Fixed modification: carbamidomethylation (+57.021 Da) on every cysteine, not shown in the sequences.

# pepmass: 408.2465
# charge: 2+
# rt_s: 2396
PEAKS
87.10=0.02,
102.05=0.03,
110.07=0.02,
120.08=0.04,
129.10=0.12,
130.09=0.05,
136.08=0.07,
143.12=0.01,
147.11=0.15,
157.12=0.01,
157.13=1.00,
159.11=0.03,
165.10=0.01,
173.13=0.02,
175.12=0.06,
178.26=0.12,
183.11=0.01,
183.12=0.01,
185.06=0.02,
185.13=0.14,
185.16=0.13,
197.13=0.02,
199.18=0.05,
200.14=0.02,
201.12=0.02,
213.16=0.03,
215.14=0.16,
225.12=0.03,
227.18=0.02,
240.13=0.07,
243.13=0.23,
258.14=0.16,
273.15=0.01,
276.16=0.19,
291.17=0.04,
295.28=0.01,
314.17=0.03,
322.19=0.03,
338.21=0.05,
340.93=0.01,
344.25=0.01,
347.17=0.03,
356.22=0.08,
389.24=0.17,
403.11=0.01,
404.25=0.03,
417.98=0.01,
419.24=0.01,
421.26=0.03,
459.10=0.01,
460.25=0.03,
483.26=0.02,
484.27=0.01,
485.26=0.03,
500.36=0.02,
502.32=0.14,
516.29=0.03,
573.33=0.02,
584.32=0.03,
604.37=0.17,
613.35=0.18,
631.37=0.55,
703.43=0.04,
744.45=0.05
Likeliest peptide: AIELLEK
Certainty: 0.99
Modified residues: none | Chemical formula: C37H66N8O12 | Monoisotopic mass: 814.4800 Da | Precursor error: -1.9 ppm | Explained intensity: 72% | Cleavages seen: 6 of 6 | Residues whose order the peaks leave open: none
Fragment matches: 147.11 (y1), 276.16 (y2), 389.24 (y3), 502.32 (y4), 631.37 (y5), 744.45 (y6), 185.13 (b2), 314.17 (b3), 129.10 (y1-H2O), 130.09 (y1-NH3), 258.14 (y2-H2O), 613.35 (y5-H2O), 157.13 (a2), 199.18 (int LL-CO), 215.14 (int IE-CO), 225.12 (int IE-H2O), 227.18 (int LL), 243.13 (int IE), 338.21 (int IEL-H2O), 356.22 (int IEL), 485.26 (int ELLE), 102.05 (immonium E)

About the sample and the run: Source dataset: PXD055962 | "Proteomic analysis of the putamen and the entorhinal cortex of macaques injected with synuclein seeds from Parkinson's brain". Sample conditions: organism: Papio (baboon). Cleavage enzyme: trypsin. For these measurements the instrument was Orbitrap Fusion Lumos and fragmentation was done by HCD.